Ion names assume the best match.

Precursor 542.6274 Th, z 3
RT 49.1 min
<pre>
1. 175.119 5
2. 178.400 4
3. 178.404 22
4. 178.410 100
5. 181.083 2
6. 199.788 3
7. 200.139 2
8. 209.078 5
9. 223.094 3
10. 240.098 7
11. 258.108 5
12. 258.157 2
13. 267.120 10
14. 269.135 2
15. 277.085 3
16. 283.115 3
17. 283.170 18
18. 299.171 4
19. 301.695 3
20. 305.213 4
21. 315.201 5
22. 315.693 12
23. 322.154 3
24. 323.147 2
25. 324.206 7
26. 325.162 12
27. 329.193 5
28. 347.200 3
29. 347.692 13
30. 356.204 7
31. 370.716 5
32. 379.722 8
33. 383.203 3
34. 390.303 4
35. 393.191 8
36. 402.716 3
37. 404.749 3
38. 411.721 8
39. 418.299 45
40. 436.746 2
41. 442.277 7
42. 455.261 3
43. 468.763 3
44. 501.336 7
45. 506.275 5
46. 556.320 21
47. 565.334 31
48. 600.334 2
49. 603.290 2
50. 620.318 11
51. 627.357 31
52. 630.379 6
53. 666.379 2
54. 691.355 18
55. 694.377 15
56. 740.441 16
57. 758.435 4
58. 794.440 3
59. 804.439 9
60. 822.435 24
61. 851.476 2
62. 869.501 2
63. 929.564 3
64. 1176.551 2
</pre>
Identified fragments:
175.119	y1
258.157	y2-CH4SO
299.171	internal-LAN
305.213	tag ion
322.154	y2
329.193	y3-CH4SO
390.303	a1
393.191	y3
418.299	b1
442.277	y4-CH4SO
501.336	b2-CH4SO
506.275	y4
556.320	y5-CH4SO
565.334	b2
603.290	y5-NH3
620.318	y5
627.357	y6-CH4SO
630.379	b3-CH4SO
666.379	a3
691.355	y6
694.377	b3
740.441	y7-CH4SO
758.435	b4-CH4SO
794.440	a4
804.439	y7
822.435	b4
Best candidate: (+304.21)-LM(+15.99)EQLANLAM(+15.99)R
Match confidence: 0.80
Other contenders: (+304.21)-LM(+15.99)EQLANIAM(+15.99)R (prob. 0.15)
Mass alone cannot separate the I and L versions.
Observed mass: 1624.860 Da

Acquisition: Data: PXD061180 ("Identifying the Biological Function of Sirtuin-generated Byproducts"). Species: Homo sapiens. Sample conditions: strain: HCT116; material: cell lysate; extract: soluble fraction after 48-58 °C heat gradient; multiplexed treatments: water control, O-acetyl-ADP-ribose, ADP-ribose, nicotinamide, NAD, AMP (1 mM each). The peptides come from proteins digested with trypsin. The peptide ions were fragmented by HCD; the mass spectrometer was Orbitrap Fusion Lumos.